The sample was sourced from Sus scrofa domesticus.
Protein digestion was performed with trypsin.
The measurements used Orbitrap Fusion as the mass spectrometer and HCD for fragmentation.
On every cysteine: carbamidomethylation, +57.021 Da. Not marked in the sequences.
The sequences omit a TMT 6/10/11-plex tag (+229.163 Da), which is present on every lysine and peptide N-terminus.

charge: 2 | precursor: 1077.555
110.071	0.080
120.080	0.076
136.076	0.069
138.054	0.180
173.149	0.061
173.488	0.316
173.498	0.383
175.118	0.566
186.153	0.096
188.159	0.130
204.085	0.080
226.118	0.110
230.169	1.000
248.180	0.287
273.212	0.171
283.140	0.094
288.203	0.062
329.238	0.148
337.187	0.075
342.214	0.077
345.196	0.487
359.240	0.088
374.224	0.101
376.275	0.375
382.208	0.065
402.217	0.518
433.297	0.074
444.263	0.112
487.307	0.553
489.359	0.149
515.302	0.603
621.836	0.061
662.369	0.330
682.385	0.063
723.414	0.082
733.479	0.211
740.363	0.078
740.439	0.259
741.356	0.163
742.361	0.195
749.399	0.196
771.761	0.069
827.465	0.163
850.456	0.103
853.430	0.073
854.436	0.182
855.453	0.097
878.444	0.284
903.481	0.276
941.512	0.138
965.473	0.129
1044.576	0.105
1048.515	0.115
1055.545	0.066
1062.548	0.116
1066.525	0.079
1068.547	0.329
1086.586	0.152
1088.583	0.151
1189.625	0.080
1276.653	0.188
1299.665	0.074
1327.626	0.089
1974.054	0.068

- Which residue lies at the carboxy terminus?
  That is arginine (R).

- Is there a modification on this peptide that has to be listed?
  The answer is no.

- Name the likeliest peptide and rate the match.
  DGIFSESTFNSPQGVAIR 0.99

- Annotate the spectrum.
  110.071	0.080 unknown
120.080	0.076 F immonium
136.076	0.069 unknown
138.054	0.180 unknown
173.149	0.061 unknown
173.488	0.316 unknown
173.498	0.383 unknown
175.118	0.566 y1+
186.153	0.096 unknown
188.159	0.130 unknown
204.085	0.080 unknown
226.118	0.110 int(PQ)
230.169	1.000 intact tag
248.180	0.287 unknown
273.212	0.171 unknown
283.140	0.094 int(PQG)
288.203	0.062 y2+
329.238	0.148 unknown
337.187	0.075 unknown
342.214	0.077 y3-NH3+
345.196	0.487 b1+
359.240	0.088 y3+
374.224	0.101 a2+
376.275	0.375 unknown
382.208	0.065 int(PQGV)
402.217	0.518 b2+
433.297	0.074 unknown
444.263	0.112 unknown
487.307	0.553 a3+
489.359	0.149 unknown
515.302	0.603 b3+
621.836	0.061 unknown
662.369	0.330 b4+
682.385	0.063 unknown
723.414	0.082 y7-NH3+
733.479	0.211 unknown
740.363	0.078 unknown
740.439	0.259 y7+
741.356	0.163 unknown
742.361	0.195 unknown
749.399	0.196 b5+
771.761	0.069 unknown
827.465	0.163 y8+
850.456	0.103 unknown
853.430	0.073 unknown
854.436	0.182 unknown
855.453	0.097 unknown
878.444	0.284 b6+
903.481	0.276 unknown
941.512	0.138 y9+
965.473	0.129 b7+
1044.576	0.105 unknown
1048.515	0.115 b8-H2O+
1055.545	0.066 unknown
1062.548	0.116 unknown
1066.525	0.079 b8+
1068.547	0.329 precursor-H2O++
1086.586	0.152 unknown
1088.583	0.151 y10+
1189.625	0.080 y11+
1276.653	0.188 y12+
1299.665	0.074 unknown
1327.626	0.089 b10+
1974.054	0.068 unknown